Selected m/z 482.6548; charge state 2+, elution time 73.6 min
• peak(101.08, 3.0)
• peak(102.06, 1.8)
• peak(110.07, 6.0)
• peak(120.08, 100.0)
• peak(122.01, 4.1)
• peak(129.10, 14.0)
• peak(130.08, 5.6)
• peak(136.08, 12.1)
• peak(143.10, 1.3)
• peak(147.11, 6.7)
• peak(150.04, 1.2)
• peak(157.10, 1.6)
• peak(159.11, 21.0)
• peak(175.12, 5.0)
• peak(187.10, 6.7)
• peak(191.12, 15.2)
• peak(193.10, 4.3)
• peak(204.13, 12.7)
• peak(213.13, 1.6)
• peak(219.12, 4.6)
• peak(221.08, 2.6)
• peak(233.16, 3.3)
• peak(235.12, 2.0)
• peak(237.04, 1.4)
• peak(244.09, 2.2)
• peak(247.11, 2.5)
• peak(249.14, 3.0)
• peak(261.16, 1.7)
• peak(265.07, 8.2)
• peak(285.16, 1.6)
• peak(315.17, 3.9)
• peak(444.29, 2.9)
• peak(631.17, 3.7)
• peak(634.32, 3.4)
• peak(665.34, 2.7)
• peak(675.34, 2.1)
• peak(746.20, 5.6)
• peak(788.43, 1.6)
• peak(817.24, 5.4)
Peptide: FADC[Methylthio]C[Methylthio]EGK (confident)
PTMs: methylthio (MMTS) blocking on C4 and methylthio (MMTS) blocking on C5 | Molecular formula: C37H57N9O13S4 | Error: -0.8 ppm | Intensity explained: 55% | Cleavages seen: 5 of 7 | Neutral mass: 963.295 Da
Peak assignments:
147.11 y1
204.13 y2
631.17 y5
746.20 y6
817.24 y7
219.12 b2
315.17 y3-H2O
191.12 a2
102.06 Imm-E
120.08 Imm-F

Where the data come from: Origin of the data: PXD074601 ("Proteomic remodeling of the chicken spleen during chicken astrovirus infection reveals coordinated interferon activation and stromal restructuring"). Source species: Gallus gallus. Sample details: strain: specific-pathogen-free White Leghorn; material: spleen; time: 4 days post-infection. Enzyme: trypsin. The mass spectrometer was Q Exactive.